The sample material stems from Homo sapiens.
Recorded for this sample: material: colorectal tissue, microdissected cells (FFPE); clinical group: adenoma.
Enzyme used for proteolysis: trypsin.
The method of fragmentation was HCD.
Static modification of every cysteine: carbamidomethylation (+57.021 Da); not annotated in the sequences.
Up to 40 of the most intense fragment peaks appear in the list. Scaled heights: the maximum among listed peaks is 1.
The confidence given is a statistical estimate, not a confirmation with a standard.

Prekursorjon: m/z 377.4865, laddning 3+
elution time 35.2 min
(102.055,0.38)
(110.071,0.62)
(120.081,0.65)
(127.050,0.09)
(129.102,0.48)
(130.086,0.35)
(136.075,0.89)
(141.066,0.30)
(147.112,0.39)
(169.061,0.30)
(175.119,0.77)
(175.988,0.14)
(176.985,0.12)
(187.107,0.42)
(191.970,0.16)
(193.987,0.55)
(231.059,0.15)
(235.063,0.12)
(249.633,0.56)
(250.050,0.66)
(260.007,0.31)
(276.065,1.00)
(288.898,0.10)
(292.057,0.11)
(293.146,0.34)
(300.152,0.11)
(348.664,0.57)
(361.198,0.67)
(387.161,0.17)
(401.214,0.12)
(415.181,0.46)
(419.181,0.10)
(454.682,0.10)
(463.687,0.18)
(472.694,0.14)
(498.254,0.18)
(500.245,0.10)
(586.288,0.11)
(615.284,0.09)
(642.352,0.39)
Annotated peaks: 102.055 a1, 110.071 imm. H, 169.061 b2-H2O, 175.119 y1, 249.633 y3++, 293.146 y4++, 348.664 y5-H2O++, 361.198 y2, 415.181 y6++, 463.687 y7-H2O++, 472.694 y7++, 498.254 y3
ID: EGDDQ[+0.9840]SHWR - 0.99
PTMs: deamidation on Q5
Elemental formula: C46H63N15O19
Precursor mass error: -4.2 ppm
Bonds covered: 6 of 8
From protein: Carbonic anhydrase 9 (CA9, Q16790)
Protein positions: 134-142